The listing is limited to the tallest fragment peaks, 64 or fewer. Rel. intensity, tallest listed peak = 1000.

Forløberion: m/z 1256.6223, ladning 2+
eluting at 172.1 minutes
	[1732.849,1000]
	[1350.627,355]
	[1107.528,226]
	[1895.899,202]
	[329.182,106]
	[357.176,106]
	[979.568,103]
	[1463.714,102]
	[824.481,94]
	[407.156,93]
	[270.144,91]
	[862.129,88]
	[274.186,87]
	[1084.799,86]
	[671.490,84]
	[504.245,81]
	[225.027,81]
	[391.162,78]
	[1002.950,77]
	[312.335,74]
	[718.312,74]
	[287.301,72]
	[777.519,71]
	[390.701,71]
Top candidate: GADILFYPTAIGWATSETSQEVR (fairly confident, 90%)
Modified residues: none
Molecular formula: C113H170N28O37
Bond coverage: 7 of 22
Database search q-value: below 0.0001
Source protein: Carbon-nitrogen hydrolase family protein (CT1510, Q8KCB4)
Location: 171-193
Measured neutral mass: 2511.230 Da
Annotation: int PTA (270.144), y2 (274.186), a4 (329.182), b4 (357.176), y10 (1107.528), y12 (1350.627), y13 (1463.714), y16 (1732.849), y17 (1895.899)

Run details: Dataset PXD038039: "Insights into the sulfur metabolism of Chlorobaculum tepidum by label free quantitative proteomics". Sample from Chlorobaculum tepidum TLS. Sample details: material: whole cell lysate; time: 40 hours post incubation. Enzyme: trypsin. Fragmentation: HCD.